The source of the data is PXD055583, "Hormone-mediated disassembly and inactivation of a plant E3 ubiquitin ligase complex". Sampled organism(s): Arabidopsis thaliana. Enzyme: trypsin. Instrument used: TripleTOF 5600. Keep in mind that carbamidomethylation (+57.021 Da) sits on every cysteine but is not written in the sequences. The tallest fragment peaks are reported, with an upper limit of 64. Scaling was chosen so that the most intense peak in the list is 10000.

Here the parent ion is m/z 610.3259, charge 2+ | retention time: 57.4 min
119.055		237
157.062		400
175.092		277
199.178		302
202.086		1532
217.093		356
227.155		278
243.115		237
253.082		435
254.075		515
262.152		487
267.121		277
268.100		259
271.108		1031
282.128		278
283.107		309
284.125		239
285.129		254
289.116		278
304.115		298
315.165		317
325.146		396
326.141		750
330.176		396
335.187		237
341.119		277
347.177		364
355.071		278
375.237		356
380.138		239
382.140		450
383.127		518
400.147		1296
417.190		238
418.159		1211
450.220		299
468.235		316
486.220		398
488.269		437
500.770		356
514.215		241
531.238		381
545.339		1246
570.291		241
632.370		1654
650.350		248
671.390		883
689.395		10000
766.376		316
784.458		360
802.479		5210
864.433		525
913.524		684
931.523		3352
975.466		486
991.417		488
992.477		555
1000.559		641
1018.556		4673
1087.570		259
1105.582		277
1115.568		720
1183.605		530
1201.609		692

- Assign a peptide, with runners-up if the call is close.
  * NSSELGSGLLSR - 99%

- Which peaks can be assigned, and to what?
  y2	262.15
b3-H2O	271.11
b3	289.12
internal SSE	304.12
internal LGSG	315.17
y3	375.24
b4-H2O	400.15
b4	418.16
y10-H2O^2	500.77
b5-NH3	514.22
b5	531.24
y5	545.34
y6	632.37
y7-H2O	671.39
y7	689.40
y8-H2O	784.46
y8	802.48
y9-H2O	913.52
y9	931.52
y10-H2O	1000.56
y10	1018.56
y11-H2O	1087.57
y11	1105.58

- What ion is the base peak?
  At m/z 689.395 the ion is y7, which denotes the last 7 residues (GSGLLSR), charge 1+.

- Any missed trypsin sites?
  No site was missed.